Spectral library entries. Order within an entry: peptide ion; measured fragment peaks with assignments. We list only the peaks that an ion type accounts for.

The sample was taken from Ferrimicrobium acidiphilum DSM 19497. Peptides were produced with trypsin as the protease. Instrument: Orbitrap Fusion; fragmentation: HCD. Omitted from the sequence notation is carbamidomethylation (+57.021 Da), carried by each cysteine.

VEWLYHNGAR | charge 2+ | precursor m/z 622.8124
159.0916:0.355 Imm-W
175.1182:0.102 y1
201.1235:0.193 a2
229.1187:0.170 b2
359.1790:0.115 y6(2+)
415.1977:0.286 b3
415.7208:0.107 y7(2+)
417.2208:0.211 y4
508.7587:0.605 y8(2+)
554.2817:0.402 y5
573.2840:0.113 y9(2+)
717.3442:1.000 y6
830.4316:0.455 y7
1016.5137:0.393 y8
1145.5541:0.124 y9
Estimated confidence: very high

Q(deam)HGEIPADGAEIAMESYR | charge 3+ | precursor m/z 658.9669
201.0872:0.042 int AE
425.2118:0.137 y3
453.1760:0.060 b4
453.7012:0.169 b9(2+)
489.2213:0.118 b10(2+)
541.2299:0.108 int PADGAE
553.7467:0.097 b11(2+)
554.2555:0.263 y4
566.2598:0.268 b5
685.3010:0.599 y5
734.3552:0.086 b7
756.3381:1.000 y6
869.4252:0.323 y7
906.4022:0.215 b9
977.4364:0.225 b10
998.4646:0.240 y8
1106.4796:0.501 b11
Estimated confidence: high

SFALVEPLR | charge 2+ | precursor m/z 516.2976
120.0806:0.095 Imm-F
157.1331:0.053 int AL-28
158.0921:0.033 y1-17
175.1190:0.113 y1
183.1492:0.032 int PL-28
185.1293:0.053 int AL
207.1129:0.816 a2
211.1437:0.036 int PL
235.1079:0.522 b2
288.1347:0.322 b3-18
306.1447:0.446 b3
368.2298:0.061 y3-17
385.2561:0.242 y3
391.2316:0.030 a4
419.2284:0.041 b4
496.2868:0.060 y4-18
514.2985:0.345 y4
613.3666:0.764 y5
726.4495:0.584 y6
797.4875:1.000 y7
Estimated confidence: very high

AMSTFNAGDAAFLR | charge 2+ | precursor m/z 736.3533
175.0905:0.313 a2
175.1193:0.093 y1
203.0848:0.168 b2
272.1063:0.086 b3-18
373.1563:0.182 b4-18
435.2734:0.144 y3
450.2030:0.075 int STFN
506.3116:0.183 y4
577.3489:0.409 y5
692.3740:0.138 y6
749.3987:0.973 y7
820.4370:0.712 y8
917.4628:0.158 y9-17
934.4764:1.000 y9
1081.5474:0.714 y10
1182.5980:0.320 y11
1269.6191:0.503 y12
Estimated confidence: very high